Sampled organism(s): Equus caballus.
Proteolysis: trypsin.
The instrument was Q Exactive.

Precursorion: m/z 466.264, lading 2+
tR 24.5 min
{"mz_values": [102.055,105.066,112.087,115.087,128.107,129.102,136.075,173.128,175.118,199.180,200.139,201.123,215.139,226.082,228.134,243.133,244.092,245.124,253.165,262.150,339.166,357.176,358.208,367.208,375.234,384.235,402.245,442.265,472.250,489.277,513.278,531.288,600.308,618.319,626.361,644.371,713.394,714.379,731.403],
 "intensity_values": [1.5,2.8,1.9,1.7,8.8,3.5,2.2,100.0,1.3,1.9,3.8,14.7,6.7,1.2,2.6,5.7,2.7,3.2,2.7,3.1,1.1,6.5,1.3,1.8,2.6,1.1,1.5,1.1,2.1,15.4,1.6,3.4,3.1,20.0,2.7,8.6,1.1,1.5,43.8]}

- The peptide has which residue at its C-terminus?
  That is serine (S).

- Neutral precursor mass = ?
  930.513 Da, calculated as (m/z − 1.00728) × 2.

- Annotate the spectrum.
  102.055 -> immonium E, 112.087 -> immonium R-NH3, 173.128 -> a2, 200.139 -> internal NL-CO, 201.123 -> b2, 215.139 -> internal LE-CO, 226.082 -> internal EN-H2O, 228.134 -> internal NL, 243.133 -> internal LE, 244.092 -> internal EN, 245.124 -> y2-NH3, 262.150 -> y2, 339.166 -> internal LEN-H2O, 357.176 -> internal LEN, 358.208 -> y3-NH3, 375.234 -> y3, 384.235 -> internal NLR, 472.250 -> y4-NH3, 489.277 -> y4, 513.278 -> internal ENLR, 600.308 -> y5-H2O, 618.319 -> y5, 713.394 -> y6-H2O, 714.379 -> y6-NH3, 731.403 -> y6

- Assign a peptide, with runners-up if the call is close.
  SILENLRS, firm

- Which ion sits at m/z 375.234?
  For m/z 375.234, the assignment is y3: the last 3 residues (LRS), charge 1+.

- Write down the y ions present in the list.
  y2, y3, y4, y5 and y6.

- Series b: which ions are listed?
  b2.

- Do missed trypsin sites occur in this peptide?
  1 found, after R7.